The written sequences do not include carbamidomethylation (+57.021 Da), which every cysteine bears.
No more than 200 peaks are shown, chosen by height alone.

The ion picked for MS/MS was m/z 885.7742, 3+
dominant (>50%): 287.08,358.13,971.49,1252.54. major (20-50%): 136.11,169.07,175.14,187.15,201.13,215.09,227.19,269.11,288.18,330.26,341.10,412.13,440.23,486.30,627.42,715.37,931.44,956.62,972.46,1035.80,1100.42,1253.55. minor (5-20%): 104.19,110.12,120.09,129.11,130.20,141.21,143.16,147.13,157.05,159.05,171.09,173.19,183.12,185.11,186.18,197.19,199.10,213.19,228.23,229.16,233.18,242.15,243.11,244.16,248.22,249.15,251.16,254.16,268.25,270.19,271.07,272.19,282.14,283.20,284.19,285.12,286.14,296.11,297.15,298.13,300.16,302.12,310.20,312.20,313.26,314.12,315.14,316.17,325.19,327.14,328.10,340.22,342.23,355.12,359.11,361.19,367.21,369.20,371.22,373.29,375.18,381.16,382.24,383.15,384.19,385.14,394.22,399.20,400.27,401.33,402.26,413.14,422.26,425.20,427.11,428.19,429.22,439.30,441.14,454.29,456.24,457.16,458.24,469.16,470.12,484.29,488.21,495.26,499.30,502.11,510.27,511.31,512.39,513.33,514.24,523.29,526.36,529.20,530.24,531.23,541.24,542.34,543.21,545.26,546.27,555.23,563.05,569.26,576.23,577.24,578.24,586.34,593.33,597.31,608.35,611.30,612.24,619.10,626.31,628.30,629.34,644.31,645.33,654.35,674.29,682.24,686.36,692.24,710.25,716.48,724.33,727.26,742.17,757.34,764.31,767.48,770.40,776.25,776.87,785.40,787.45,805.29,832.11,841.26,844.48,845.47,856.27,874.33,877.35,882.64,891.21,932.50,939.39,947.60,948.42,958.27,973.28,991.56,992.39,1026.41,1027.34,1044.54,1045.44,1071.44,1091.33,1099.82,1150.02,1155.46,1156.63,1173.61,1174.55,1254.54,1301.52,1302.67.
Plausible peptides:
#1 DGNAVESAMTQHLQEISESVQLIR (prob. 0.99)
Molecular formula: C110H183N33O41S | Calculated mass: 2654.2970 Da | Explained intensity: 19% | Neutral mass: 2654.301 Da | Order taken from the database: D1-N3, S7-A8, T10-Q14, S19-Q21
Assignments:
mz,ion
175.14,y(1)+
288.18,y(2)+
401.33,y(3)+
715.37,y(6)+
844.48,y(7)+
931.44,y(8)+
1044.54,y(9)+
1173.61,y(10)+
891.21,y(15)++
956.62,y(16)++
1035.80,y(18)++
1100.42,y(19)++
287.08,b(3)+
358.13,b(4)+
457.16,b(5)+
269.11,b(3)-H2O+
341.10,b(4)-NH3+
110.12,immonium H
359.11,b(4)+ iso1
716.48,y(6)+ iso1
845.47,y(7)+ iso1
932.50,y(8)+ iso1
1045.44,y(9)+ iso1

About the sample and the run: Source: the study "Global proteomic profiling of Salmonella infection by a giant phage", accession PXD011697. The sample originates from Salmonella phage SPN3US. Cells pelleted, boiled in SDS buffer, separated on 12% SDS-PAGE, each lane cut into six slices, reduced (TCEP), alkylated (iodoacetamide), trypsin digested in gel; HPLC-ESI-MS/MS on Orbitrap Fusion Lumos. Recorded for this sample: material: cells; medium: M9CA medium with glucose. The enzyme used for digestion was trypsin. Mass spectrometer used: Orbitrap Fusion Lumos. Fragment masses are of low resolution, good to about 0.5 m/z.